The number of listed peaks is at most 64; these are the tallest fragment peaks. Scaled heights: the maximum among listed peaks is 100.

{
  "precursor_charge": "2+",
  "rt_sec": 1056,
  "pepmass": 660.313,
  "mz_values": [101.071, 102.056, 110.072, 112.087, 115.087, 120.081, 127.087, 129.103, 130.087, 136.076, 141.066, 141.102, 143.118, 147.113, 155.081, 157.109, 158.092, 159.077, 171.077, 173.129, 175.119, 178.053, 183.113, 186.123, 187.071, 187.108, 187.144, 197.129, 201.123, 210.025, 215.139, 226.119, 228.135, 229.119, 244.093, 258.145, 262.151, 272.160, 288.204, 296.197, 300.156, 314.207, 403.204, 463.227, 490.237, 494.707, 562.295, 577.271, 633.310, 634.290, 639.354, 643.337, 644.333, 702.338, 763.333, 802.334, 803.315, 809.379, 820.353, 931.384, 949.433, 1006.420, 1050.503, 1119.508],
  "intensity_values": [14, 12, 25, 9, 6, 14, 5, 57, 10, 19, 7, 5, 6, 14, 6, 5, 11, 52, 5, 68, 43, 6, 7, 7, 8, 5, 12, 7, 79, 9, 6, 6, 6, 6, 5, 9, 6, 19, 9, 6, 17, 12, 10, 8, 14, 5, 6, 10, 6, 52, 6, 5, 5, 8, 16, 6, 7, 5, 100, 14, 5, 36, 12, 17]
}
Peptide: SLLE(+57.02)GEGSSGGGGR [probable, 90%]
Organism: Homo sapiens
Interpreted peaks: imm E (102.06), imm R-NH3 (112.09), y1-H2O (157.11), y1-NH3 (158.09), int GE-CO (159.08), a2 (173.13), y1 (175.12), b2-H2O (183.11), int GE (187.07), b2 (201.12), int E(+57.02)G (244.09), int LE(+57.02)-CO (272.16), b3-H2O (296.20), int LE(+57.02) (300.16), b3 (314.21), y5 (403.20), y6 (490.24), y11-H2O 2+ (494.71), y7 (577.27), y8 (634.29), y9 (763.33), y10 (820.35), y11 (1006.42), y12 (1119.51)

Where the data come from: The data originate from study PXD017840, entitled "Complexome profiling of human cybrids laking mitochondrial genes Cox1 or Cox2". Material from Homo sapiens was analysed. Experimental condition: run type: fraction series; strain: 143B osteosarcoma-derived cybrid; genotype: lacking mitochondrial MT-CO2 (Cox2); extract: blue-native gel slice, in-gel tryptic digest; fraction: 31. The digest was prepared with trypsin. The fragmentation method was HCD, and the measurements were made on Q Exactive.